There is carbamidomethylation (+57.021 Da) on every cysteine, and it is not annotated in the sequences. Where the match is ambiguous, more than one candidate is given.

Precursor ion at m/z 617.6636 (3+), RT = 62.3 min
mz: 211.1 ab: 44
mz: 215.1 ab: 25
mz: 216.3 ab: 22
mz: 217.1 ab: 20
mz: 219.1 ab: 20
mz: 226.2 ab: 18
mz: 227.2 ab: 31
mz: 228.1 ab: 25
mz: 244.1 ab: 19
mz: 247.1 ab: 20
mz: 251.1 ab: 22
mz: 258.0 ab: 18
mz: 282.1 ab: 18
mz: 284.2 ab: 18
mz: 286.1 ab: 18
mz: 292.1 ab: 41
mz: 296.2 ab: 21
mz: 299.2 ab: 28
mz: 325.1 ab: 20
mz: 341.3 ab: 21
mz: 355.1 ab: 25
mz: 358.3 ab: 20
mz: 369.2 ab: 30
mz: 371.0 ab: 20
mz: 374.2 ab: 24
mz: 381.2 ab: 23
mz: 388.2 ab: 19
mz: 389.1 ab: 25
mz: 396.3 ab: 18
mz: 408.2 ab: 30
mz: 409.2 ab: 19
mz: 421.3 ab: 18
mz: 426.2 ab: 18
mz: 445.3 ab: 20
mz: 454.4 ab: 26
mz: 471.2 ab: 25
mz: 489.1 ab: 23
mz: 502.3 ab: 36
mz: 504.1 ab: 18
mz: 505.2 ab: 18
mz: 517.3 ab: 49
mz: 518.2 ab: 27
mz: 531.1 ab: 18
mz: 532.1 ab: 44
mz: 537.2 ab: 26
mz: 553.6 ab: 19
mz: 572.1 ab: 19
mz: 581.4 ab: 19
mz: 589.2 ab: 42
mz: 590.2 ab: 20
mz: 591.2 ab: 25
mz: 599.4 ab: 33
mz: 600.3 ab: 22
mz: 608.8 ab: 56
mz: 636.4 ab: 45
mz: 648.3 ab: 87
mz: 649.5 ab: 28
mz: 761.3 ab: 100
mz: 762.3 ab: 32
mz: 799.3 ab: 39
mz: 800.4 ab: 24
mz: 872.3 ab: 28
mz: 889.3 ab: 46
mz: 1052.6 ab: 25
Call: QSPIPIYYQIMEQLK (prob. 0.99)
Modified residues: none
Formula: C86H135N19O24S
Theoretical neutral mass: 1849.9648 Da
Error: +2.2 ppm
Matched intensity: 31%
Bond coverage: 8 of 14
From protein: HTH-type transcriptional repressor NagR (nagR, O34817)
Protein positions: 6-20
Organism: Bacillus subtilis
Labelled peaks: 381.2 -> y6 2+ | 388.2 -> y3 | 408.2 -> b4-H2O | 426.2 -> b4 | 445.3 -> y7 2+ | 517.3 -> y4 | 636.4 -> b6 | 648.3 -> y5 | 761.3 -> y6 | 762.3 -> y6 13C | 799.3 -> b7 | 800.4 -> b7 13C | 889.3 -> y7 | 1052.6 -> y8

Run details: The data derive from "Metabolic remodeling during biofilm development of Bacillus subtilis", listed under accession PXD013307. The specimen is from Bacillus subtilis subsp. subtilis NCIB 3610 = ATCC 6051 = DSM 10. Conditions of this sample: strain: NCIB 3610; material: pellicle biofilm cells; time: 28 h. Digestion: trypsin. Fragmentation by HCD. The fragment scans are low resolution (about ±0.5 m/z).